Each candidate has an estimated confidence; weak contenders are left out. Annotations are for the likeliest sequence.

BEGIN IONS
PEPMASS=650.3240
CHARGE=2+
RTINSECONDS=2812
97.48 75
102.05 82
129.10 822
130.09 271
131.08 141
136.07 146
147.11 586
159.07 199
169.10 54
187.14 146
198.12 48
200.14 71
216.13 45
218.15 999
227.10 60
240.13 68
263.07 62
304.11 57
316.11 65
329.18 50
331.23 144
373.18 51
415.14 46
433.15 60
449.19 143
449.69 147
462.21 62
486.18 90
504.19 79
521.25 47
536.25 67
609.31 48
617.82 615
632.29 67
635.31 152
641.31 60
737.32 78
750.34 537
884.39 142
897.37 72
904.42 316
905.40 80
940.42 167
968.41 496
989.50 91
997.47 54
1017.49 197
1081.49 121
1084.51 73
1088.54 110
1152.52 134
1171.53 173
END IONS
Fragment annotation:
* 102.05 = immonium E
* 129.10 = y1-H2O
* 130.09 = y1-NH3
* 147.11 = y1
* 198.12 = b2-H2O
* 216.13 = b2
* 462.21 = b9^2
* 521.25 = y5
* 632.29 = y6-H2O
* 641.31 = precursor-H2O^2
* 737.32 = y7
* 884.39 = y8
* 997.47 = y9
* 1084.51 = y10
* 1171.53 = y11
Possible identities: {"KSSLFSESGTEK": "secure, 99%"}
Modified residues: none
Calculated mass: 1298.6354 Da
Precursor error: -1.5 ppm
Intensity explained: 30%
Cleavages seen: 8 of 11
Protein: Sulfite efflux pump SSU1 (SSU1, P41930)
Neutral mass: 1298.633 Da
Further peaks fit a co-eluting peptide: RSEYVDM[Oxidation]AIAK, 2+, precursor 649.82. Ions: y2 218.15, y3 331.23, b5 635.31, b7 897.37, b8 968.41, b9 1081.49, b10 1152.52

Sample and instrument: The sample analysed here came from Saccharomyces cerevisiae. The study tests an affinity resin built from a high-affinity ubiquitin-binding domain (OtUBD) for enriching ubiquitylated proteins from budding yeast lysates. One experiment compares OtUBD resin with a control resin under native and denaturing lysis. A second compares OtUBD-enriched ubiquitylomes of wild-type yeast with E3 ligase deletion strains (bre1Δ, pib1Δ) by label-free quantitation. Recorded for this sample: material: whole cell lysate, affinity pulldown eluate; medium: YPD; time: mid-exponential phase. Protease for the digest: trypsin. The spectra were recorded on Q Exactive.